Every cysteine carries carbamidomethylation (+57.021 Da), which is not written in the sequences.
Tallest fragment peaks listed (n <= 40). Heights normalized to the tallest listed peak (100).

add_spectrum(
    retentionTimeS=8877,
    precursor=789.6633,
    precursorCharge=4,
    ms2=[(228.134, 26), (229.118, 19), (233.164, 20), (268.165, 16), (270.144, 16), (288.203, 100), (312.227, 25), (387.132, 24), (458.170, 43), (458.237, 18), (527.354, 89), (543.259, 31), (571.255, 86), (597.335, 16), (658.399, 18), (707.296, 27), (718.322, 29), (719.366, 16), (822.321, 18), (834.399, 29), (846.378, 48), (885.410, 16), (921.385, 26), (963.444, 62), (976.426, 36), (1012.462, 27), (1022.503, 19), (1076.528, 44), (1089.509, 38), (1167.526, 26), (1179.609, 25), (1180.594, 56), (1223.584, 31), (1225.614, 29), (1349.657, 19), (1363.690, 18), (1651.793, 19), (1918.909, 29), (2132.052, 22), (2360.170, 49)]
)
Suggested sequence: VIVINAADPMADKLNDIHDVDTHMPGLLK
Match confidence: 90%
PTMs: none
Formula: C138H227N37O43S2
Precursor mass error: +2.7 ppm
Intensity explained: 29%
Bonds covered: 7 of 28
From protein: Inorganic pyrophosphatase (A0A3Q0KVG2)
Residues: 173-201
Marked peaks:
| m/z | ion |
|---|---|
| 527.354 | y5 |
| 658.399 | y6 |
| 1225.614 | y11 |
| 2132.052 | y19 |
| 2360.170 | y21 |
| 1180.594 | y21++ |
| 312.227 | b3 |
| 1363.690 | b25++ |
| 1022.503 | y18-NH3++ |
| 268.165 | int PGL |
| 543.259 | int PMADK |

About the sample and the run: Sample organism: Schistosoma mansoni. Sample conditions: material: male posterior third (back end); time: adult, 45 days after mouse infection; sex: male. Protein cleavage by trypsin.